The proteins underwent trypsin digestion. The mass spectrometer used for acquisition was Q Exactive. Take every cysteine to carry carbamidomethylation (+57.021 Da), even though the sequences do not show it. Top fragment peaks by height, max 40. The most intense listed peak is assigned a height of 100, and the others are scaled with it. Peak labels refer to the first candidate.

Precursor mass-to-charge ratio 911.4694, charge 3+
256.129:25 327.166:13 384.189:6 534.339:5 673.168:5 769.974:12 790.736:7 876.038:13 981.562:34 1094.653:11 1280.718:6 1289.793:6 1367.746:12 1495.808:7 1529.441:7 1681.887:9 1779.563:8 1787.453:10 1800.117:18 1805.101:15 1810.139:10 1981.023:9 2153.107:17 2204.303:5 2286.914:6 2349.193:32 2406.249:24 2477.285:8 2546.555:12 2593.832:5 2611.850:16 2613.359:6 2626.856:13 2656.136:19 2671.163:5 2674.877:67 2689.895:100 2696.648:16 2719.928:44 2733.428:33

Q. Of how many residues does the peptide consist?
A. Its length is 25 residues.

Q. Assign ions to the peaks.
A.
981.562  y8
2349.193  y20
256.129  b3
2406.249  y21
2153.107  y18
327.166  b4
1367.746  y11
1094.653  y9
1681.887  y13
1981.023  y16
2477.285  y22
1495.808  y12
384.189  b5
1280.718  y10
534.339  y4

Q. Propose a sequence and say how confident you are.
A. (ac)-AAAAGPVGDGELWQSWLPNHVVFLR
Confidence: very high, 99%

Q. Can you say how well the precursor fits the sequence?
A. Against the calculated m/z of 911.4696, the error is -0.3 ppm.

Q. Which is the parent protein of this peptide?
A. Nuclear pore complex protein Nup88 (Nup88, O08658), residues 2 to 26.

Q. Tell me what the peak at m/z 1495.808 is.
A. The ion y12 accounts for m/z 1495.808: the last 12 residues (QSWLPNHVVFLR), charge 1+.